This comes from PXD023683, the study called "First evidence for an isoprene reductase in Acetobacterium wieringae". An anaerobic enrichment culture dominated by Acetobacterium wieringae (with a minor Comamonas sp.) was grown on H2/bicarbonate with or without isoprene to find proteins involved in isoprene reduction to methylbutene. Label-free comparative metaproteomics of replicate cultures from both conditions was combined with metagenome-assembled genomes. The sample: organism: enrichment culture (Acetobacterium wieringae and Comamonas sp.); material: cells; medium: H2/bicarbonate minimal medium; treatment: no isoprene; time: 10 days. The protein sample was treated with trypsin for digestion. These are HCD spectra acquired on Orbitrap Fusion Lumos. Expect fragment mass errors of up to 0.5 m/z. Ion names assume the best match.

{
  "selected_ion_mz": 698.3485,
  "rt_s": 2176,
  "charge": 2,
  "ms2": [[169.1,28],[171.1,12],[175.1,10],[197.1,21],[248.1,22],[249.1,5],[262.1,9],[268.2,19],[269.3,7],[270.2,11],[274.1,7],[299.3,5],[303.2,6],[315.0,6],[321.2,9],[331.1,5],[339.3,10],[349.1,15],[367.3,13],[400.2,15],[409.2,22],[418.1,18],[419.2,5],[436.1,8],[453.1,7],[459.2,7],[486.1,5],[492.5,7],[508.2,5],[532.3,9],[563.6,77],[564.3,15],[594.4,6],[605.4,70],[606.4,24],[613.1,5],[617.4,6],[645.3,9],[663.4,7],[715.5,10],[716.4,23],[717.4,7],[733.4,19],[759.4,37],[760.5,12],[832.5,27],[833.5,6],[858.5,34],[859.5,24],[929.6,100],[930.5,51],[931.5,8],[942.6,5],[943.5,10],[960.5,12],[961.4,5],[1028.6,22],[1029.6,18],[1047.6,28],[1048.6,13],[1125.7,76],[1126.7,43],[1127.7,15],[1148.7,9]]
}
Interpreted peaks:
605.4 → y5
1047.6 → y9
832.5 → y7
606.4 → y5 M+1
716.4 → y6-NH3
409.2 → y3
248.1 → b2
733.4 → y6
418.1 → b4-H2O
349.1 → b3
1048.6 → y9 M+1
367.3 → y6(2+)
960.5 → y8
943.5 → y8-NH3
1148.7 → y10
645.3 → b6-H2O
321.2 → a3
262.1 → y2
436.1 → b4
717.4 → y6-NH3 M+1
663.4 → b6
833.5 → y7 M+1
508.2 → y4
961.4 → y8 M+1
331.1 → b3-H2O
942.6 → y8-H2O
Potential peptides:
1. (carb)-GFTSQVQPVFDK: 85%
Calculated monoisotopic mass: 1394.6830 Da; Share of listed intensity explained: 34%; Bonds covered: 9 of 11; Neutral mass: 1394.682 Da; Order not fixed by the main ion series: G1-F2, D11-K12